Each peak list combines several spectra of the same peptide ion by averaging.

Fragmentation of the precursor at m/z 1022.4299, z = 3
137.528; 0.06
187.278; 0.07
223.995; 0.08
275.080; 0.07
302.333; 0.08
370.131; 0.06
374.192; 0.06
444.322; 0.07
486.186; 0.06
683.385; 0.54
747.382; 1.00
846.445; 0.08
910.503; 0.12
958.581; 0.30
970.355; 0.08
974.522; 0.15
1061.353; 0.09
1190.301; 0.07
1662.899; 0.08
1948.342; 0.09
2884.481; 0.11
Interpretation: SC(cam)GHC(cam)DAC(cam)ISGNQINC(cam)EQGAVPTIM(ox)NR (tentative, 60%)
Peak assignments: {"747.38": "y6", "683.39": "y6-CH4SO", "910.50": "y9-CH4SO", "1061.35": "b9", "846.45": "y7", "275.08": "int(NC(cam))", "374.19": "y6(2+)"}

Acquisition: The sample comes from Escherichia coli. The experiment used HCD for fragmentation.